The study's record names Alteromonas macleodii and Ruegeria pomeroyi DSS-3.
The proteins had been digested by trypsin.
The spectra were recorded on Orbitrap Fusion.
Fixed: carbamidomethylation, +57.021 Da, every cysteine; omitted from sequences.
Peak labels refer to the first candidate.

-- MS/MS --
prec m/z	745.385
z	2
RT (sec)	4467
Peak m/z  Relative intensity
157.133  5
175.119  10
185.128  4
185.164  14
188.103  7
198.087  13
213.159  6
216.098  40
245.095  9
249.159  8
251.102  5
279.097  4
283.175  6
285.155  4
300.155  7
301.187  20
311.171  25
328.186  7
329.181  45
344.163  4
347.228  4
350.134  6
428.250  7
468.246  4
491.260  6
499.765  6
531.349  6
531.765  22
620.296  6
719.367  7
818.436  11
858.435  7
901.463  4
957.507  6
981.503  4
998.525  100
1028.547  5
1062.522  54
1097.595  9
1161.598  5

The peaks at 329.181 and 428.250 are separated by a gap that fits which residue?
Measured gap 99.069 versus residue mass 99.068: a match to valine (V).

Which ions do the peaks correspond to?
175.119 is y1 +R, 491.260 is y4 +QTS, 620.296 is y5 +E, 719.367 is y6 +V, 818.436 is y7 +V, 1062.522 is y9 +PM[Oxidation], 531.765 is y9(2+), 1161.598 is y10 +V, 216.098 is b2 +NT, 329.181 is b3 +L, 428.250 is b4 +V, 998.525 is y9-CH4SO, 499.765 is y9-CH4SO(2+), 1097.595 is y10-CH4SO, 198.087 is b2-H2O, 311.171 is b3-H2O, 981.503 is b9-H2O, 188.103 is a2, 301.187 is a3, 185.164 is int(LV-CO), 213.159 is int(LV), 245.095 is int(PM[Oxidation]), 328.186 is int(VVE), 344.163 is int(VPM[Oxidation])

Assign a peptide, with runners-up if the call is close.
NTLVPM[Oxidation]VVEQTSR [very high]

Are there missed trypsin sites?
None present.

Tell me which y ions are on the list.
y1, y4, y5, y6, y7, y9 and y10.

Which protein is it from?
ATP-dependent Clp protease proteolytic subunit (clpP, Q5LUQ0, Ruegeria pomeroyi), residues 10 to 22.